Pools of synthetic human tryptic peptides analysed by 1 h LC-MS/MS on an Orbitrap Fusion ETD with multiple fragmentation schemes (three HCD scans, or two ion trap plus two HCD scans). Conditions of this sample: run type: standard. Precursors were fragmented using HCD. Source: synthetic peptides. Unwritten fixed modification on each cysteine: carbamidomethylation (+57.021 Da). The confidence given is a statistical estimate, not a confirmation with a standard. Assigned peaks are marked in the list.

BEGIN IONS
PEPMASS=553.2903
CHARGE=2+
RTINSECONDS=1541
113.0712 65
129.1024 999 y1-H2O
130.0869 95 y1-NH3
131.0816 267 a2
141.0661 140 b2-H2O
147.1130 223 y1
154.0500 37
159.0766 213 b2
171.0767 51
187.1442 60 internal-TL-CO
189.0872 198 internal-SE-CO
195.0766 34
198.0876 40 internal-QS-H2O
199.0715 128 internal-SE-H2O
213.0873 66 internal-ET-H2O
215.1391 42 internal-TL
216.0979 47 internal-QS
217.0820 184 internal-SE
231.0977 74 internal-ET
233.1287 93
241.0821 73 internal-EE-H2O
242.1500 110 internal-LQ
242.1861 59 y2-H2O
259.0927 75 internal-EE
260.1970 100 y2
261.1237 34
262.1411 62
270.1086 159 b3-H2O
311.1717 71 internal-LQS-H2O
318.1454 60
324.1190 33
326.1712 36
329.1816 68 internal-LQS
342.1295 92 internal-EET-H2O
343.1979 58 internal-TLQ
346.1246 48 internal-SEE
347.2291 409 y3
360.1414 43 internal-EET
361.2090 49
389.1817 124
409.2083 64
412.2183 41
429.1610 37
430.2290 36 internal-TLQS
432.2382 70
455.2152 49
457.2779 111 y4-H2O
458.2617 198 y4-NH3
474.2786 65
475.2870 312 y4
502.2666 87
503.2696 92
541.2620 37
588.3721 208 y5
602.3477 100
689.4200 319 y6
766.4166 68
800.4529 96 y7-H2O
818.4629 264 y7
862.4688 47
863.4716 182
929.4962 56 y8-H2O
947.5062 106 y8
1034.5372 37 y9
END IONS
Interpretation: ASEETLQSLK [confident]
Modified residues: none
Calculated mass: 1104.5663 Da
Error: -0.2 ppm
Intensity explained: 78%
Cleavages seen: 9 of 9
Measured neutral mass: 1104.566 Da
Order not fixed by the main ion series: none